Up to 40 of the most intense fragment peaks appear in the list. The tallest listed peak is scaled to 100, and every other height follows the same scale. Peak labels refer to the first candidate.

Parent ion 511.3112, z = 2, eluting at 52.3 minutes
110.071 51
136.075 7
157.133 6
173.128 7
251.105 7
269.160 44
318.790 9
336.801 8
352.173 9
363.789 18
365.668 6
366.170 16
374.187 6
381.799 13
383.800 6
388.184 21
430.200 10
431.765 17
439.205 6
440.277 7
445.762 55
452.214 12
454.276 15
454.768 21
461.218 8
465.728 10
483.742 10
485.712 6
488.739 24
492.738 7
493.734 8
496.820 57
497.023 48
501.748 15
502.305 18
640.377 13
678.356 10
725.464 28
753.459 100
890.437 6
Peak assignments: y_2 +HL 269.160 | b_6 640.377 | b_7 +L 753.459 | b_8++ +H 445.762 | a_7 725.464 | precursor-H2O++ 502.305 | imm(H) 110.071
Assignment: RLAELGLHL (90%)
Chemical formula: C46H80N14O12; Calculated mass: 1020.6080 Da; Precursor error: -0.2 ppm; Matched intensity: 42%; Bonds covered: 3 of 8; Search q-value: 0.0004; Protein: Calcium-binding and coiled-coil domain-containing protein 1 (CALCOCO1, Q9P1Z2); Precursor neutral mass: 1020.608 Da; Order taken from the database: R1-G6

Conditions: The sample comes from Homo sapiens. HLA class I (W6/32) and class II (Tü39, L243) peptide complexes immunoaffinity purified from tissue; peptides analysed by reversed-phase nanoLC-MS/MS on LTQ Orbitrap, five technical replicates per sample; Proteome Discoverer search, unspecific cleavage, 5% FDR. The sample: material: tumor tissue; clinical group: clear cell renal cell carcinoma; extract: HLA class I peptides (W6/32 immunoprecipitation). Prep note: protease digestion skipped. For these measurements the instrument was LTQ Orbitrap and fragmentation was done by HCD.